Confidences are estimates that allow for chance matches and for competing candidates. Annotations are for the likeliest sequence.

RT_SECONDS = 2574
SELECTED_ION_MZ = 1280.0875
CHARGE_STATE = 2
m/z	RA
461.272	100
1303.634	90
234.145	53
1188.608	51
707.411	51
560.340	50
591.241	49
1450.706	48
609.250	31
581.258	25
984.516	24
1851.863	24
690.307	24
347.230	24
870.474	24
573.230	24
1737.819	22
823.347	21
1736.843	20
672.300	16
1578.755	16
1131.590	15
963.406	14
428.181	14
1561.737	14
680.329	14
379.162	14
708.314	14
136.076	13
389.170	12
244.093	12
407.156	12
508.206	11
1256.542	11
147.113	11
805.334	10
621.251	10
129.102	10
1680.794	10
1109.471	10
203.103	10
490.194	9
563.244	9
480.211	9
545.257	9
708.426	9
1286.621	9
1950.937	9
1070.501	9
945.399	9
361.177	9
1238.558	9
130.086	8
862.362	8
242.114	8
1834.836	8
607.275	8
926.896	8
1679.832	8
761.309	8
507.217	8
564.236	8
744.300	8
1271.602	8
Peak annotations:
| m/z | ion |
|---|---|
| 129.102 | y1-18 |
| 130.086 | y1-17 |
| 136.076 | imm. Y |
| 147.113 | y1 |
| 203.103 | b2 |
| 234.145 | y2 |
| 242.114 | b3-18 |
| 244.093 | int. GEG |
| 347.230 | y3 |
| 389.170 | b4 |
| 407.156 | int. GEGY |
| 428.181 | b5-18 |
| 461.272 | y4 |
| 560.340 | y5 |
| 581.258 | a6 |
| 591.241 | b6-18 |
| 609.250 | b6 |
| 680.329 | a7 |
| 690.307 | b7-18 |
| 707.411 | y6 |
| 708.314 | b7 |
| 805.334 | b8-18 |
| 823.347 | b8 |
| 862.362 | b9-18 |
| 870.474 | y7 |
| 963.406 | b10-18 |
| 984.516 | y8 |
| 1109.471 | b11 |
| 1131.590 | y9 |
| 1188.608 | y10 |
| 1256.542 | b12 |
| 1286.621 | y11-17 |
| 1303.634 | y11 |
| 1450.706 | y12 |
| 1561.737 | y13-17 |
| 1578.755 | y13 |
| 1679.832 | y14 |
| 1736.843 | y15 |
| 1834.836 | y16-17 |
| 1851.863 | y16 |
| 1950.937 | y17 |
Match: TTGEGYVDGTQFN[Deamidated]GFNYFVNISK (confidence 0.99)
Mods: deamidation on N13
Elemental formula: C116H163N27O39
Error: +0.1 ppm
Intensity explained: 80%
Cleavages seen: 19 of 22
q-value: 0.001
From protein: TonB-dependent receptor plug (Celly_1082, F0REV6)
Taxon: Cellulophaga lytica
Precursor neutral mass: 2558.160 Da
Stretches of unproven order: G3-E4, G5-Y6

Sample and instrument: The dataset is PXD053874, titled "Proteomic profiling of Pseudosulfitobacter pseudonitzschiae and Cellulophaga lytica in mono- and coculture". Species in the dataset: Cellulophaga lytica and Pseudosulfitobacter pseudonitzschiae. Sample details: material: cells from agar colonies; medium: RMAR agar (1.2% agar). Proteins were proteolysed with trypsin. MS2 spectra: HCD, acquired on Orbitrap Exploris 480.